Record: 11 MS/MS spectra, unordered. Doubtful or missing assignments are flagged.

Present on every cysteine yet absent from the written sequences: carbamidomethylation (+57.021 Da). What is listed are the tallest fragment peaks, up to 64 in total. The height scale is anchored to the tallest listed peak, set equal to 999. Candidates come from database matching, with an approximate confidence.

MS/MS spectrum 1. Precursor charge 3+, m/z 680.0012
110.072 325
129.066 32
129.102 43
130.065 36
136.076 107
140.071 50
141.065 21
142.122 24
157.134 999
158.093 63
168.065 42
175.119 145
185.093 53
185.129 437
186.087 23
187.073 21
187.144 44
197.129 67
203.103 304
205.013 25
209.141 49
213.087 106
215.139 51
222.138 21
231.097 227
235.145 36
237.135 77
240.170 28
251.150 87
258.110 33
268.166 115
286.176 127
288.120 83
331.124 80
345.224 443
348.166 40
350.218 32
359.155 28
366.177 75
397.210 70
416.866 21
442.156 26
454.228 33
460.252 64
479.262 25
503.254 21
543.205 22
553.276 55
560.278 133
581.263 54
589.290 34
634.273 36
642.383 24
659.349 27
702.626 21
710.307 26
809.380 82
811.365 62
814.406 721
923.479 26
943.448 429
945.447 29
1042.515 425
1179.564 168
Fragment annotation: 175.119 (y1+ +R) | 345.224 (y3+ +GL) | 460.252 (y4+ +D) | 589.290 (y5+ +E) | 814.406 (y7+ +PQ) | 943.448 (y8+ +E) | 1042.515 (y9+ +V) | 185.129 (b2+ +AL) | 286.176 (b3+ +T) | 158.093 (y1-NH3+) | 268.166 (b3-H2O+) | 397.210 (b4-H2O+) | 454.228 (b5-H2O+) | 157.134 (a2+) | 129.066 (int(GA)) | 187.073 (int(EG)) | 187.144 (int(LT-CO)) | 197.129 (int(LT-H2O)) | 203.103 (int(TE-CO)) | 209.141 (int(HV-CO)) | 213.087 (int(TE-H2O)) | 215.139 (int(LT)) | 231.097 (int(TE)) | 237.135 (int(HV)) | 251.150 (int(IH)) | 258.110 (int(QE)) | 288.120 (int(TEG)) | 331.124 (int(GASD)) | 350.218 (int(IHV)) | 359.155 (int(TEGA)) | 366.177 (int(DIH)) | 479.262 (int(IHVE)) | 110.072 (imm H)
Putative peptide: ALTEGASDIHVEPQEDGLR selected as M+1 99%
Theoretical neutral mass: 2035.9811 Da | Explained intensity: 81% | Neutral mass: 2036.982 Da (M+1 peak)

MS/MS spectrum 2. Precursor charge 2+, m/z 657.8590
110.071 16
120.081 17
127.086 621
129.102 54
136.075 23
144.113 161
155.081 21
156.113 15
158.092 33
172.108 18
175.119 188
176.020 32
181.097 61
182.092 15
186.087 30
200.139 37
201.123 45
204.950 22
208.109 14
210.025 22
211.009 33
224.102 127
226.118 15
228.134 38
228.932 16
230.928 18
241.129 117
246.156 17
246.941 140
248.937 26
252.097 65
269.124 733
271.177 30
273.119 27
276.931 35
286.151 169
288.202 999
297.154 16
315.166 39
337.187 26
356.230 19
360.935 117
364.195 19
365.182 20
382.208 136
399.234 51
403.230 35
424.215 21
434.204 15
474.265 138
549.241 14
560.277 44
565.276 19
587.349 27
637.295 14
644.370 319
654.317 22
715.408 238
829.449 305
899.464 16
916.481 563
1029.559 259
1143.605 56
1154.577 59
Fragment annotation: 175.119 (y1+ +R) | 288.202 (y2+ +I) | 403.230 (y3+ +D) | 474.265 (y4+ +A) | 587.349 (y5+ +I) | 644.370 (y6+ +G) | 715.408 (y7+ +A) | 829.449 (y8+ +N) | 916.481 (y9+ +S) | 1029.559 (y10+ +L) | 1143.605 (y11+ +N) | 286.151 (b2+ +K[Carbamyl]N) | 399.234 (b3+ +L) | 158.092 (y1-NH3+) | 271.177 (y2-NH3+) | 269.124 (b2-NH3+) | 382.208 (b3-NH3+) | 654.317 (b6-NH3+) | 144.113 (a1+) | 186.087 (int(NA)) | 200.139 (int(NL-CO)) | 201.123 (int(LS)) | 228.134 (int(NL)) | 273.119 (int(SNA)) | 297.154 (int(NLS-H2O)) | 315.166 (int(NLS))
Putative peptide: K[Carbamyl]NLSNAGIADIR 85%; else [Carbamyl]-KNLSNAGIADIR 5%
Theoretical neutral mass: 1313.7052 Da | Explained intensity: 71% | Neutral mass: 1313.703 Da

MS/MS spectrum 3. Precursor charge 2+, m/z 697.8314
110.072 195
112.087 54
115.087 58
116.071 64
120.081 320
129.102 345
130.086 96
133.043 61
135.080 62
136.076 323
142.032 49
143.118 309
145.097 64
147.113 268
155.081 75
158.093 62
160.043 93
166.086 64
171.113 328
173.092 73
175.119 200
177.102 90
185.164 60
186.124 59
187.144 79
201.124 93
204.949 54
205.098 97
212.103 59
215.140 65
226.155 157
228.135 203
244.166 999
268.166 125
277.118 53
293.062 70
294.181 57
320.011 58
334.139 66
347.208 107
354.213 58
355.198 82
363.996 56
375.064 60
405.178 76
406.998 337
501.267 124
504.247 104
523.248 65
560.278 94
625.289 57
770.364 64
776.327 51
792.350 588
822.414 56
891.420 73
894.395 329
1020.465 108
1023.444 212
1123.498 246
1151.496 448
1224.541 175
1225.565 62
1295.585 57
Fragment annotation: 147.113 (y1+ +K) | 244.166 (y2+ +P) | 501.267 (y4+ +EQ) | 792.350 (y7+ +PGD[Cation:Na]) | 891.420 (y8+ +V) | 1020.465 (y9+ +E) | 1224.541 (y11+ +GF) | 1295.585 (y12+ +A) | 171.113 (b2+ +VA) | 228.135 (b3+ +G) | 504.247 (b5+ +FE) | 894.395 (b9+) | 1023.444 (b10+ +E) | 1151.496 (b11+ +Q) | 129.102 (y1-H2O+) | 130.086 (y1-NH3+) | 226.155 (y2-H2O+) | 354.213 (y3-H2O+) | 355.198 (y3-NH3+) | 143.118 (a2+) | 1123.498 (a11+) | 155.081 (int(PG)) | 177.102 (int(GF-CO)) | 205.098 (int(GF)) | 277.118 (int(FE)) | 334.139 (int(GFE)) | 405.178 (int(AGFE)) | 120.081 (imm F)
Putative peptide: VAGFEVPGDEQPK, carrying a sodium ion in place of a proton (+21.982 Da) at an undetermined site 90%
Neutral mass: 1393.648 Da

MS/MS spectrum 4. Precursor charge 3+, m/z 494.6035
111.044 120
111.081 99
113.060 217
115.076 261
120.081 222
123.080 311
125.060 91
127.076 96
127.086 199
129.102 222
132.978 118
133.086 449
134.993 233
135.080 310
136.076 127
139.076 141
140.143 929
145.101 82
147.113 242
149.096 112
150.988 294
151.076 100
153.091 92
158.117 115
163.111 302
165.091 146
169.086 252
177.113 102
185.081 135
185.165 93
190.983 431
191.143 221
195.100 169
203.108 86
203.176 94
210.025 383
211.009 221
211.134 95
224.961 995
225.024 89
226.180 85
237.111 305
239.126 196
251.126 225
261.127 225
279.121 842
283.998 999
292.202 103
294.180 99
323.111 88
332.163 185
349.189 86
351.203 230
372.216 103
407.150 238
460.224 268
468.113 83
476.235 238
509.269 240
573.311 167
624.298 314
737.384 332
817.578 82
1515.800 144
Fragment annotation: 147.113 (y1+ +K) | 294.180 (y2+ +F) | 351.203 (y3+ +G) | 509.269 (y5+ +SA) | 624.298 (y6+ +D) | 737.384 (y7+ +L) | 261.127 (b2+ +M[Oxidation]L) | 332.163 (b3+ +A) | 460.224 (b4+ +Q) | 573.311 (b5+ +L) | 129.102 (y1-H2O+) | 203.108 (y4-NH3++) | 120.081 (imm F)
Putative peptide: M[Oxidation]LAQLAVLDSAGFK selected as M+2 99%
Theoretical neutral mass: 1478.7803 Da | Explained intensity: 19% | Neutral mass: 1480.789 Da (M+2 peak)

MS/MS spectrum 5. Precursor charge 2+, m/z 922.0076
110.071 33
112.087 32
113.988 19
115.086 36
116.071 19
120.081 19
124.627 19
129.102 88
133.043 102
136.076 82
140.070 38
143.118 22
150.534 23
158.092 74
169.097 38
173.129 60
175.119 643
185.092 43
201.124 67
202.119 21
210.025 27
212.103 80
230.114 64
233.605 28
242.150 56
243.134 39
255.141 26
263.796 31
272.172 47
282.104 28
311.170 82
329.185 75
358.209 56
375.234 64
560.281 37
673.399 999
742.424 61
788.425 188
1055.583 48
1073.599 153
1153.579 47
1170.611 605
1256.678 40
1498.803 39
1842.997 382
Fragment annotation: 175.119 (y1+ +R) | 375.234 (y3+ +TV) | 673.399 (y6+ +GQI) | 788.425 (y7+ +N[Deamidated]) | 230.114 (b2+ +QT) | 329.185 (b3+ +V) | 1055.583 (b9+) | 1170.611 (b10+ +N[Deamidated]) | 158.092 (y1-NH3+) | 358.209 (y3-NH3+) | 212.103 (b2-H2O+) | 311.170 (b3-H2O+) | 1153.579 (b10-NH3+) | 202.119 (a2+) | 1842.997 (precursor+) | 173.129 (int(TV-CO)) | 201.124 (int(TV)) | 242.150 (int(QL)) | 243.134 (int(LE)) | 112.087 (imm R-NH3)
Putative peptide: QTVLESQLRN[Deamidated]GQITVR 60%
Neutral mass: 1842.001 Da

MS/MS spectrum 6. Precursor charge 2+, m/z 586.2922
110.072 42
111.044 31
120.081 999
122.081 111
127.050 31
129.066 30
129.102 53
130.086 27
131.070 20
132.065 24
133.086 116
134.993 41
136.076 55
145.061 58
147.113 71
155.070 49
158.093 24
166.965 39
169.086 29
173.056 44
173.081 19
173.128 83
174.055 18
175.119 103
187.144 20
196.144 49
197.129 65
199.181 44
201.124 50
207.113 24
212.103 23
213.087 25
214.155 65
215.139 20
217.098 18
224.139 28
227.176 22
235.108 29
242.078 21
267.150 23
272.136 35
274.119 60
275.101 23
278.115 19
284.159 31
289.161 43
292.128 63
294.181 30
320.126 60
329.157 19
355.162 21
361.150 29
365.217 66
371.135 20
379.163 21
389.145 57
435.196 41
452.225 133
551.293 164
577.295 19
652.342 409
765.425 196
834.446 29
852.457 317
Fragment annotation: 175.119 (y1+ +R) | 289.161 (y2+ +N) | 452.225 (y3+ +Y) | 551.293 (y4+ +V) | 652.342 (y5+ +T) | 765.425 (y6+ +L) | 852.457 (y7+ +S) | 173.056 (b2+ +N[Deamidated]G) | 320.126 (b3+ +F) | 158.093 (y1-NH3+) | 272.136 (y2-NH3+) | 435.196 (y3-NH3+) | 834.446 (y7-H2O+) | 389.145 (b4-H2O+) | 145.061 (a2+) | 292.128 (a3+) | 173.128 (int(SL-CO)) | 187.144 (int(LT-CO)) | 197.129 (int(LT-H2O)) | 201.124 (int(SL)) | 207.113 (int(FS-CO)) | 215.139 (int(LT)) | 217.098 (int(FS-H2O)) | 235.108 (int(FS)) | 278.115 (int(YN)) | 120.081 (imm F) | 136.076 (imm Y)
Putative peptide: N[Deamidated]GFSLTVYNR 98%
Theoretical neutral mass: 1170.5669 Da | Explained intensity: 69% | Neutral mass: 1170.570 Da

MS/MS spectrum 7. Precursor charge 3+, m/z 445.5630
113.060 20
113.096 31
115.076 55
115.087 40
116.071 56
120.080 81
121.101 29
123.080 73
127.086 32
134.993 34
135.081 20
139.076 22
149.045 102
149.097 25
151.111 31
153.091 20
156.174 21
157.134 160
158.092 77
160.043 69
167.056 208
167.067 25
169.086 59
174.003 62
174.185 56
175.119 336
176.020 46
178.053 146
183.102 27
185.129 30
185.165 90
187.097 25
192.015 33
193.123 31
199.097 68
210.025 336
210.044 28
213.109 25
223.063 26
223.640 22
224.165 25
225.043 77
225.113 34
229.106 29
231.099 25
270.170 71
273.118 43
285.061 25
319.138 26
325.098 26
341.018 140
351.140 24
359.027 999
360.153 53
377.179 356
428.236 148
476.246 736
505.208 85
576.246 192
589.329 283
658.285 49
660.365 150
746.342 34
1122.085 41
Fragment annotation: 175.119 (y1+ +R) | 377.179 (y3+ +SD) | 476.246 (y4+ +V) | 589.329 (y5+ +I) | 660.365 (y6+ +A) | 319.138 (b2+ +M[Oxidation]K[Carbamyl]) | 505.208 (b4+ +DA) | 576.246 (b5+ +A) | 746.342 (b7+ +VA) | 158.092 (y1-NH3+) | 273.118 (y2-NH3+) | 360.153 (y3-NH3+) | 658.285 (b6-NH3+)
Putative peptide: M[Oxidation]K[Carbamyl]DAAVAIVSDR 85%; else [Carbamyl]-M[Oxidation]KDAAVAIVSDR 5%
Theoretical neutral mass: 1333.6660 Da | Explained intensity: 38% | Neutral mass: 1333.667 Da

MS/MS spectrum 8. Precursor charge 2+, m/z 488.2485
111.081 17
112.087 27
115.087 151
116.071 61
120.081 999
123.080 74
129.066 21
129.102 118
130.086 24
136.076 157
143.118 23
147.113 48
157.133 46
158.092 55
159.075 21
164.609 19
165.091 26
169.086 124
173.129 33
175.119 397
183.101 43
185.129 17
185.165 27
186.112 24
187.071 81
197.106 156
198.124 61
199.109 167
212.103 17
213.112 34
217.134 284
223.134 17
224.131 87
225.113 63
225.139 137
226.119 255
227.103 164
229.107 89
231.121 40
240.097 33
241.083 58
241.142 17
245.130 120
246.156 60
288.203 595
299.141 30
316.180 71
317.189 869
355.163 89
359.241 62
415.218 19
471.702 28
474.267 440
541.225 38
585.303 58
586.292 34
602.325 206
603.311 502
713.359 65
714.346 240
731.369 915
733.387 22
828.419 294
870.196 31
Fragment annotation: 175.119 (y1+ +R) | 288.203 (y2+ +L) | 474.267 (y4+ +GE) | 603.311 (y5+ +Q[Deamidated]) | 731.369 (y6+ +Q) | 828.419 (y7+ +P) | 245.130 (b2+ +FP) | 158.092 (y1-NH3+) | 585.303 (y5-H2O+) | 713.359 (y6-H2O+) | 714.346 (y6-NH3+) | 217.134 (a2+) | 159.075 (int(Q[Deamidated]G-CO)) | 187.071 (int(Q[Deamidated]G)) | 198.124 (int(PQ-CO)) | 226.119 (int(PQ)) | 355.163 (int(PQQ[Deamidated])) | 541.225 (int(PQQ[Deamidated]GE)) | 112.087 (imm R-NH3) | 120.081 (imm F)
Putative peptide: FPQQ[Deamidated]GELR 85%; else FPQ[Deamidated]QGELR 10%
Theoretical neutral mass: 974.4821 Da | Explained intensity: 61% | Neutral mass: 974.482 Da

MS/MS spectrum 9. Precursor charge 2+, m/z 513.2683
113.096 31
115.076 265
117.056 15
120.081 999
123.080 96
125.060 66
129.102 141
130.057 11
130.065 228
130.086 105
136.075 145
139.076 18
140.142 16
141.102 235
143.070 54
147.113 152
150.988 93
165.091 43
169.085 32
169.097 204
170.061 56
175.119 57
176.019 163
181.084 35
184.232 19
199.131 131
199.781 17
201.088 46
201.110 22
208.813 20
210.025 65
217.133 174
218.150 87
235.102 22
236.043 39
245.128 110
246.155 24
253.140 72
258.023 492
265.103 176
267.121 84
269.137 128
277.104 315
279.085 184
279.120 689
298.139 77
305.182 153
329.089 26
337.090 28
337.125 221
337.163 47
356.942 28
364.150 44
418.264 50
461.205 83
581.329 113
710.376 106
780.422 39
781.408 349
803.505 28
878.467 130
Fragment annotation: 147.113 (y1+ +K) | 218.150 (y2+ +A) | 305.182 (y3+ +S) | 418.264 (y4+ +L) | 581.329 (y5+ +Y) | 710.376 (y6+ +Q[Deamidated]) | 781.408 (y7+ +A) | 878.467 (y8+ +P) | 245.128 (b2+ +FP) | 129.102 (y1-H2O+) | 130.086 (y1-NH3+) | 217.133 (a2+) | 298.139 (int(PAQ[Deamidated])) | 364.150 (int(AQ[Deamidated]Y)) | 461.205 (int(PAQ[Deamidated]Y)) | 120.081 (imm F) | 136.075 (imm Y)
Putative peptide: FPAQ[Deamidated]YLSAK 99%
Theoretical neutral mass: 1024.5229 Da | Explained intensity: 39% | Neutral mass: 1024.522 Da

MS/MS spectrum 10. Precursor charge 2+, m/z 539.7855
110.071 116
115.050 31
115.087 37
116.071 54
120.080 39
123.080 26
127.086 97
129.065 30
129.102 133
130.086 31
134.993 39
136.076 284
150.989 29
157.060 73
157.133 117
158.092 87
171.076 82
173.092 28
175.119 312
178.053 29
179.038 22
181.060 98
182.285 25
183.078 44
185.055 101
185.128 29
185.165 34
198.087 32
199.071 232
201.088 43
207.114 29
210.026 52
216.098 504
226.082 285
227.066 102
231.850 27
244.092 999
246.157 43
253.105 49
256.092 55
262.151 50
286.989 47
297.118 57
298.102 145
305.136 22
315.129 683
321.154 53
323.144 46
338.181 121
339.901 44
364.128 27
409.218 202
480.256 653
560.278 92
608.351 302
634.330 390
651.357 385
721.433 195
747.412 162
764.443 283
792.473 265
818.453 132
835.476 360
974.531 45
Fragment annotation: 175.119 (y1+ +R) | 338.181 (y2+ +Y) | 409.218 (y3+ +A) | 480.256 (y4+ +A) | 651.357 (y5+ +K[Carbamyl]) | 764.443 (y6+ +I) | 835.476 (y7+ +A) | 244.092 (b2+ +NE) | 315.129 (b3+ +A) | 158.092 (y1-NH3+) | 321.154 (y2-NH3+) | 634.330 (y5-NH3+) | 747.412 (y6-NH3+) | 818.453 (y7-NH3+) | 226.082 (b2-H2O+) | 227.066 (b2-NH3+) | 297.118 (b3-H2O+) | 298.102 (b3-NH3+) | 216.098 (a2+) | 157.133 (int(AI-CO)) | 173.092 (int(EA-CO)) | 183.078 (int(EA-H2O)) | 185.128 (int(AI)) | 201.088 (int(EA)) | 136.076 (imm Y)
Putative peptide: NEAIK[Carbamyl]AAYR 90%
Theoretical neutral mass: 1077.5567 Da | Explained intensity: 70% | Neutral mass: 1077.556 Da

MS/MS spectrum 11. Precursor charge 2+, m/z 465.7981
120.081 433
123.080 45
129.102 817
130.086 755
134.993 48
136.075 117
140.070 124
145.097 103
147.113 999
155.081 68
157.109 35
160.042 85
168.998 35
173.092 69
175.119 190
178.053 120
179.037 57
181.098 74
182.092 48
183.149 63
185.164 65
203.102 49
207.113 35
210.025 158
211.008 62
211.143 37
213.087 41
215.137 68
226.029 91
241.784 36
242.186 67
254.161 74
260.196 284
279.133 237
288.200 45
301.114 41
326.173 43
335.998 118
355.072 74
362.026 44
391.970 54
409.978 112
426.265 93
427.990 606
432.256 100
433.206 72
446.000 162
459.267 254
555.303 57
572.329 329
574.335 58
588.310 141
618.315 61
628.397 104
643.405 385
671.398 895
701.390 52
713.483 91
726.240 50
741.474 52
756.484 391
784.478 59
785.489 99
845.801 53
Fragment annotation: 147.113 (y1+ +K) | 260.196 (y2+ +I) | 254.161 (b2+ +RP) | 572.329 (b4+ +K[Carbamyl]F) | 671.398 (b5+ +V) | 784.478 (b6+ +I) | 129.102 (y1-H2O+) | 130.086 (y1-NH3+) | 242.186 (y2-H2O+) | 555.303 (b4-NH3+) | 643.405 (a5+) | 756.484 (a6+) | 120.081 (imm F)
Putative peptide: RPK[Carbamyl]FVIK 85%
Theoretical neutral mass: 929.5811 Da | Explained intensity: 54% | Neutral mass: 929.582 Da

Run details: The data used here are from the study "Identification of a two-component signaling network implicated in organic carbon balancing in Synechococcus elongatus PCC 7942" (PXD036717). This sample is of Synechococcus elongatus PCC 7942 = FACHB-805 origin. Protein cleavage by trypsin. These spectra were measured on Q Exactive. The software merged each recognised isotope cluster into one peak at charge 1.